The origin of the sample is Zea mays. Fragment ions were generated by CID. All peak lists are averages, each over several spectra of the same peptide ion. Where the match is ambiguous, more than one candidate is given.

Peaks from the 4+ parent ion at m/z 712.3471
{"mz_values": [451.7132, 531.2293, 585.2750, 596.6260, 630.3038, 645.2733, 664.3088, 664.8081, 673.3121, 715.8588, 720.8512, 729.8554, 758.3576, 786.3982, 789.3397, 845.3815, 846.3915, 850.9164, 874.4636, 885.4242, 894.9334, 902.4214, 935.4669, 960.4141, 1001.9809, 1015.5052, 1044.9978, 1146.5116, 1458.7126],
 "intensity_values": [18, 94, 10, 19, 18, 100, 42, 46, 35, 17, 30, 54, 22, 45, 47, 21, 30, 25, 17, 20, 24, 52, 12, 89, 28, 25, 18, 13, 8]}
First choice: KGHSYSEIINESLIESVDSLNPFMH [high, 99%]
Intensity explained: 83%
Bonds covered: 13 of 24
Stretches of unproven order: K1-E7, N10-S12, P22-H25
Fragment assignments:
- y4+, 531.2293
- y5+, 645.2733
- y6+, 758.3576
- y7+, 845.3815
- y8+, 960.4141
- y10+, 1146.5116
- b7+, 789.3397
- b8+, 902.4214
- b8++, 451.7132
- b9+, 1015.5052
- b12++, 673.3121
- b13+, 1458.7126
- b13++, 729.8554
- b14++, 786.3982
- b15++, 850.9164
- b16+++, 596.6260
- b19++, 1044.9978
- b12-H2O++, 664.3088
- b12-NH3++, 664.8081
- b13-H2O++, 720.8512
- b17-NH3++, 935.4669